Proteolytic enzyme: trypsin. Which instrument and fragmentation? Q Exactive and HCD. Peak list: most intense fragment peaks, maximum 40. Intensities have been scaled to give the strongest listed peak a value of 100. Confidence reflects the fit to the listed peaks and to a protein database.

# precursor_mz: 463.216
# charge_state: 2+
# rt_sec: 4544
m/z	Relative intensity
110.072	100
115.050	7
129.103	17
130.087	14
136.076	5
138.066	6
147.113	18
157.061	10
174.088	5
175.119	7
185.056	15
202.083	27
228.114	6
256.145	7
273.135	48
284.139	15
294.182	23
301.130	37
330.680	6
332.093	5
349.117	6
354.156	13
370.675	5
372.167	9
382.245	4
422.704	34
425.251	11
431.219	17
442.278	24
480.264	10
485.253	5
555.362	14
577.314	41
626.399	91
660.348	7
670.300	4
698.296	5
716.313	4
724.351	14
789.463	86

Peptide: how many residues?
Length: 7 residues.

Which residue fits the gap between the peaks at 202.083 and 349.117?
Measured gap 147.034 versus residue mass 147.035: a match to methionine (M) with oxidation.

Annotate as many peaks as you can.
mz,ion
147.113,y1
294.182,y2
480.264,y3
577.314,y4
724.351,y5
202.083,b2
349.117,b3
129.103,y1-18
130.087,y1-17
660.348,y5-64
185.056,b2-17
332.093,b3-17
174.088,a2
431.219,precursor-64^2+

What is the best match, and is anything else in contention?
SNM[+15.9949]PWFK (confidence 0.99)

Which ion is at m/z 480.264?
The signal at m/z 480.264 is annotated y3: the last 3 residues (WFK), charge 1+.

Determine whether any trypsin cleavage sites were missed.
None.